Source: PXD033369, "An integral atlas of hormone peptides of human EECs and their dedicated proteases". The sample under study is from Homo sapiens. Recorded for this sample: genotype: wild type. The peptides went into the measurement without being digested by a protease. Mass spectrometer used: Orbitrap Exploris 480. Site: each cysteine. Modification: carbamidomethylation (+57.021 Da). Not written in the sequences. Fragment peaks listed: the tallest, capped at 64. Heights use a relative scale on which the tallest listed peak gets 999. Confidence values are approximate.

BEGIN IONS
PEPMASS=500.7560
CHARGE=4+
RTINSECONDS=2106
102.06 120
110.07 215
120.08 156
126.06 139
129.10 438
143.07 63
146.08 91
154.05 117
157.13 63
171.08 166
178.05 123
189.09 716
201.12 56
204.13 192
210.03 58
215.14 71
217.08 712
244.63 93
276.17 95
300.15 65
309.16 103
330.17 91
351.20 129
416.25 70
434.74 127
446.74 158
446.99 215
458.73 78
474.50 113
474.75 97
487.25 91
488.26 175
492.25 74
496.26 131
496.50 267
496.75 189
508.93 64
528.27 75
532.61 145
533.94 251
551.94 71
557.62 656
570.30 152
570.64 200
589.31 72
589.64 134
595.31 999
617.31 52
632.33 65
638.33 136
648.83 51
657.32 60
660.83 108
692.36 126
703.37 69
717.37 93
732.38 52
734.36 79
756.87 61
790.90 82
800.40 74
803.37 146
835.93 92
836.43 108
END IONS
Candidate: SEIAHRFKDLGEEHFKG
Estimated confidence: high
Other contenders: none found
Monoisotopic mass: 1998.9912 Da | Matched intensity: 65% | Cleavages seen: 10 of 16 | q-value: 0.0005 | Source protein: Albumin (ALB, P02769) | Protein positions: 29-45 | Taxon: Bos taurus | Order taken from the database: H5-D9, G11-E12, K16-G17
Ion assignments:
* 204.13 = y2
* 351.20 = y3
* 488.26 = y4
* 244.63 = y4++
* 617.31 = y5
* 309.16 = y5++
* 803.37 = y7
* 458.73 = y8++
* 800.40 = y13++
* 533.94 = y13+++
* 835.93 = y14++
* 557.62 = y14+++
* 595.31 = y15+++
* 446.74 = y15++++
* 638.33 = y16+++
* 217.08 = b2
* 330.17 = b3
* 692.36 = b12++
* 756.87 = b13++
* 300.15 = y5-H2O++
* 189.09 = a2
* 496.26 = parent-H2O++++
* 496.50 = parent-NH3++++
* 276.17 = internal-FK
* 102.06 = imm. E
* 110.07 = imm. H
* 120.08 = imm. F
* 446.99 = y15++++ M+1
* 496.75 = parent-NH3++++ M+1
* 836.43 = y14++ M+1